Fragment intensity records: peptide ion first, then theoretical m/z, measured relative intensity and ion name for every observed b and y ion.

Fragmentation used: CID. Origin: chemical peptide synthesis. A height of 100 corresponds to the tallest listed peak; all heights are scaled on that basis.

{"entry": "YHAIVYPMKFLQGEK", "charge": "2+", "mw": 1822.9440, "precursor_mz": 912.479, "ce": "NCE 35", "x": [301.130,333.177,372.167,425.245,461.235,485.251,488.241,539.292,552.289,574.320,584.319,670.358,682.365,721.388,726.900,746.394,747.382,762.418,774.905,830.948,839.427,844.435,849.483,975.476,980.523,1077.576,1103.571,1240.639,1250.639,1339.708,1363.723,1452.792,1491.782,1523.829,1548.803,1677.846], "intensity": [27,4,41,3,1,20,3,7,3,5,37,6,6,8,8,21,57,35,7,9,20,13,15,7,6,100,2,95,3,55,5,21,7,26,3,3], "assignment": ["b2","y3","b3","y7^2+","y4","b4","b8^2+","y9^2+","b9^2+","y5","b5","y11^2+","b11^2+","y6","y12^2+","b12^2+","b6","y13^2+","b13^2+","y14^2+","b14^2+","b7","y7","b8","y8","y9","b9","y10","b10","y11","b11","y12","b12","y13","b13","b14"]}

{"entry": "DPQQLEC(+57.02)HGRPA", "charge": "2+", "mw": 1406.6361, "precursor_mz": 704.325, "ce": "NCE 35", "x": [213.087,341.146,343.209,349.164,400.230,413.685,469.204,470.227,533.225,534.256,537.289,582.288,598.285,611.275,646.812,659.802,697.320,711.331,826.362,871.361,939.447,1008.420,1065.442,1067.505,1195.564,1221.543], "intensity": [1,1,1,1,4,1,2,1,1,1,4,3,3,24,100,2,5,1,8,1,7,3,1,5,1,3], "assignment": ["b2","b3","y3","y6^2+","y4","y7^2+","b4","y8^2+","b9^2+","y9^2+","y5","b5","y10^2+","b10^2+","y11^2+","b11^2+","y6","b6","y7","b7","y8","b8","b9","y9","y10","b10"]}

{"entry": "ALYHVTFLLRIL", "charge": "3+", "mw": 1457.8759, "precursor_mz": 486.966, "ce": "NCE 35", "x": [185.128,201.147,243.129,245.186,257.689,314.231,343.187,348.192,387.765,401.287,416.721,438.289,473.263,514.371,529.805,556.353,584.319,607.856,627.455,637.885,664.398,685.367,694.427,774.524,832.435,875.571,945.519,974.640,1058.603], "intensity": [6,4,3,5,8,30,12,2,23,30,16,4,61,97,15,3,2,16,33,100,17,12,5,18,29,3,9,1,1], "assignment": ["b2","y3^2+","b4^2+","y2","y4^2+","y5^2+","b6^2+","b3","y6^2+","y3","b7^2+","y7^2+","b8^2+","y4","b9^2+","y9^2+","b5","b10^2+","y5","y10^2+","b11^2+","b6","y11^2+","y6","b7","y7","b8","y8","b9"]}

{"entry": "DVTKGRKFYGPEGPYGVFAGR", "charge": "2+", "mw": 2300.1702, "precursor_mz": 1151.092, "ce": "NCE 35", "x": [444.245,450.246,501.267,549.314,575.288,603.799,606.336,625.338,657.368,685.330,689.859,718.370,758.865,769.399,785.463,822.912,848.428,866.452,876.939,900.963,923.473,926.473,929.473,932.531,993.521,1000.007,1035.526,1044.045,1052.516,1064.036,1093.579,1095.595,1152.616,1206.590,1249.669,1369.654,1378.711,1435.733,1516.722,1532.786,1644.817,1695.849,1752.870,1800.918,1851.939,1857.939,1999.007], "intensity": [1,1,1,1,1,1,1,1,3,1,1,1,1,1,2,1,1,3,1,2,43,2,6,1,4,1,4,2,1,5,100,5,1,8,1,6,26,2,7,1,8,1,1,1,1,1,1], "assignment": ["b4","y4","b5","y5","y11^2+","y12^2+","y6","b11^2+","b6","y13^2+","b12^2+","b13^2+","y14^2+","y7","b7","y15^2+","b15^2+","y8","b16^2+","y16^2+","y9","b17^2+","y17^2+","b8","y18^2+","b18^2+","b19^2+","y19^2+","y10","b20^2+","y20^2+","b9","b10","y12","b11","y13","b12","b13","y14","b14","y15","b15","b16","y16","b17","y17","b18"]}

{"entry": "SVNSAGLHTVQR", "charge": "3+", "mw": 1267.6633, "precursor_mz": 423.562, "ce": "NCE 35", "x": [152.092,175.119,187.108,252.150,301.151,303.178,320.680,377.222,383.696,388.183,405.733,434.220,441.251,459.220,483.754,484.767,503.294,516.241,541.789,591.323,629.325,640.353,753.437,810.458,881.495,968.527], "intensity": [1,1,15,1,2,1,1,1,1,1,6,1,5,1,1,11,1,1,100,1,1,1,1,1,1,1], "assignment": ["y2^2+","y1","b2","y4^2+","b3","y2","y5^2+","y6^2+","b8^2+","b4","y7^2+","b9^2+","y8^2+","b5","b10^2+","y9^2+","y4","b6","y10^2+","y11^2+","b7","y5","y6","y7","y8","y9"]}

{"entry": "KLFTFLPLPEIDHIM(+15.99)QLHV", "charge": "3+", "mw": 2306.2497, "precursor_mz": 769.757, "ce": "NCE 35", "x": [242.186,255.145,319.189,322.165,368.229,389.255,424.257,447.237,490.302,496.288,529.326,561.292,637.371,643.323,650.389,674.340,707.903,730.882,750.455,756.407,776.432,779.408,832.974,835.950,847.508,893.466,906.492,909.485,960.008,960.592,970.521,1008.493,1027.063,1033.543,1057.644,1090.085,1095.593,1121.577,1186.687,1250.620,1299.771,1347.673,1414.798,1460.757,1551.857,1557.809,1664.941,1670.893,1811.976], "intensity": [5,9,2,1,5,6,4,14,9,5,7,7,27,25,10,62,17,73,62,26,6,52,20,50,4,18,17,36,28,49,23,15,93,100,8,60,21,7,11,4,1,17,8,1,1,9,1,1,1], "assignment": ["b2","y2","b5^2+","y5^2+","y3","b3","b7^2+","y7^2+","b4","y4","b9^2+","y9^2+","b5","y5","b11^2+","y11^2+","b12^2+","y12^2+","b6","y6","b13^2+","y13^2+","b14^2+","y14^2+","b7","y7","b15^2+","y15^2+","y16^2+","b8","b16^2+","y8","b17^2+","y17^2+","b9","y18^2+","b18^2+","y9","b10","y10","b11","y11","b12","y12","b13","y13","b14","y14","b15"]}

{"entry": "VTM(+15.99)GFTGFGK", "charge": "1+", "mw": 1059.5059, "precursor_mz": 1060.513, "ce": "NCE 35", "x": [348.159,351.203,405.180,408.224,509.272,552.249,653.296,656.340,710.318,713.362,857.386,860.397,914.408,961.445], "intensity": [1,8,4,65,100,11,11,26,19,83,54,58,26,17], "assignment": ["b3","y3","b4","y4","y5","b5","b6","y6","b7","y7","b8","y8","b9","y9"]}

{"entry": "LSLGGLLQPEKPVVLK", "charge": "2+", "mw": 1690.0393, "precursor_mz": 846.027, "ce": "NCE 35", "x": [260.197,314.207,359.265,371.229,428.250,455.292,458.334,519.321,541.334,555.386,568.837,575.863,617.364,632.405,654.419,660.916,666.898,683.481,689.427,716.432,745.969,772.974,782.477,789.485,812.524,879.530,909.577,1008.572,1037.635,1136.667,1150.719,1233.720,1263.803,1320.825,1332.789,1377.846,1431.857,1490.930,1544.941,1577.963], "intensity": [2,1,3,1,3,1,1,1,6,15,1,1,1,4,6,2,1,13,4,2,8,1,21,3,2,1,100,4,15,3,25,1,11,2,4,3,8,1,6,1], "assignment": ["y2","b3","y3","b4","b5","y8^2+","y4","y9^2+","b6","y5","b11^2+","y10^2+","b12^2+","y11^2+","b7","y12^2+","b13^2+","y6","y13^2+","b14^2+","y14^2+","b15^2+","b8","y15^2+","y7","b9","y8","b10","y9","b11","y10","b12","y11","y12","b13","y13","b14","y14","b15","y15"]}

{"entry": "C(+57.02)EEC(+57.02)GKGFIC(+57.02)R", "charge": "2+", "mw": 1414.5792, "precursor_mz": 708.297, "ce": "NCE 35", "x": [290.081,335.150,382.639,411.149,419.123,419.224,448.234,484.684,499.239,541.226,563.760,579.154,595.302,621.241,628.282,636.175,652.324,764.270,780.419,821.292,837.440,968.360,997.471,1081.444,1126.513,1241.475,1255.556], "intensity": [12,13,1,1,19,19,16,1,16,1,34,11,17,4,13,8,100,8,14,4,39,8,35,8,20,6,4], "assignment": ["b2","y2","b6^2+","b7^2+","b3","y7^2+","y3","b8^2+","y8^2+","b9^2+","y9^2+","b4","y4","b10^2+","y10^2+","b5","y5","b6","y6","b7","y7","b8","y8","b9","y9","b10","y10"]}

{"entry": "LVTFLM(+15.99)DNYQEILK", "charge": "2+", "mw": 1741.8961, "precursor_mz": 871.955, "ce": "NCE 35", "x": [260.197,314.207,373.281,454.248,461.276,502.324,574.360,585.279,630.382,715.355,721.395,765.879,793.445,815.413,836.422,907.488,950.465,1022.515,1113.529,1169.551,1241.587,1282.635,1370.630,1429.703,1483.714,1530.751,1596.798], "intensity": [13,4,12,1,5,16,12,7,13,21,14,100,11,6,19,14,3,36,8,53,10,21,18,11,31,6,12], "assignment": ["y2","b3","y3","y7^2+","b4","y4","b5","y9^2+","y5","y11^2+","b6","y12^2+","y6","y13^2+","b7","y7","b8","y8","b9","y9","b10","y10","b11","y11","b12","y12","b13"]}

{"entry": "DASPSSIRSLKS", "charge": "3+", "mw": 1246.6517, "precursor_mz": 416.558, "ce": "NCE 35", "x": [174.118,187.071,234.145,274.103,295.685,347.229,352.227,371.156,395.743,407.706,434.261,439.259,451.222,458.188,487.785,531.301,545.220,566.820,590.362,658.304,703.446,790.478,814.405,877.510,1014.521], "intensity": [1,24,1,13,1,3,27,2,10,45,1,3,2,1,73,100,2,3,2,1,1,1,1,1,1], "assignment": ["y3^2+","b2","y2","b3","y5^2+","y3","y6^2+","b4","y7^2+","b8^2+","y4","y8^2+","b9^2+","b5","y9^2+","y10^2+","b6","y11^2+","y5","b7","y6","y7","b8","y8","b10"]}